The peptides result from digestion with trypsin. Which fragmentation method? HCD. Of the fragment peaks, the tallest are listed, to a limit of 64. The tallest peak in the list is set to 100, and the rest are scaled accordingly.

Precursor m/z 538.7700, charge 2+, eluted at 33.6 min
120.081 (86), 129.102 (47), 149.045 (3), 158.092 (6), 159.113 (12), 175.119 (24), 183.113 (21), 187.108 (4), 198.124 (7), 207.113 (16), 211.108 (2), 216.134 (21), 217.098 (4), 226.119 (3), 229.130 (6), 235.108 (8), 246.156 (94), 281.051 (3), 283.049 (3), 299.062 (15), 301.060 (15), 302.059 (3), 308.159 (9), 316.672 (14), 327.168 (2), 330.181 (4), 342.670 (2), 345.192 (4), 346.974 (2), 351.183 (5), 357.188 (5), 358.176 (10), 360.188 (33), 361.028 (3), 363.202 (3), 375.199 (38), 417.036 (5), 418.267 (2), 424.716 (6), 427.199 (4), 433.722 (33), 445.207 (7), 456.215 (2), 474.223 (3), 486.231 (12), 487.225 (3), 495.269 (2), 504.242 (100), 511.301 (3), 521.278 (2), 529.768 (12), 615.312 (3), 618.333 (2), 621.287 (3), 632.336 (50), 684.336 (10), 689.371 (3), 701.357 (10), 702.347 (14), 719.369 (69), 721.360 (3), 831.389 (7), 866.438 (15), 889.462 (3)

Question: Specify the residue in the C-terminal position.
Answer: Arginine, R.

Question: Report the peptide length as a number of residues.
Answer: A total of 9 residues.

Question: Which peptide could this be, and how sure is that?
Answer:
#1 (pyro)-QVFSKEEAR (90%)

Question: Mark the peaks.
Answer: 120.081 = Imm-F, 158.092 = y1-NH3, 175.119 = y1, 183.113 = a2, 198.124 = internal SK-H2O, 207.113 = internal FS-CO, 211.108 = b2, 216.134 = internal SK, 217.098 = internal FS-H2O, 229.130 = y2-NH3, 235.108 = internal FS, 246.156 = y2, 308.159 = y5-NH3^2+, 316.672 = y5^2+, 330.181 = a3, 342.670 = b6-H2O^2+, 345.192 = internal FSK-H2O, 351.183 = y6-H2O^2+, 357.188 = y3-H2O, 358.176 = b3, 360.188 = y6^2+, 363.202 = internal FSK, 375.199 = y3, 424.716 = y7-H2O^2+, 427.199 = b4-H2O, 433.722 = y7^2+, 445.207 = b4, 474.223 = internal SKEE, 486.231 = y4-H2O, 504.242 = y4, 529.768 = p-H2O^2+, 615.312 = y5-NH3, 632.336 = y5, 684.336 = b6-H2O, 701.357 = y6-H2O, 702.347 = b6, 719.369 = y6, 831.389 = b7, 866.438 = y7

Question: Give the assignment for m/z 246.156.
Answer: The ion at m/z 246.156 is y2, corresponding to the last 2 residues (AR), charge 1+.

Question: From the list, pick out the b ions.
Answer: b2, b3, b4, b6 and b7.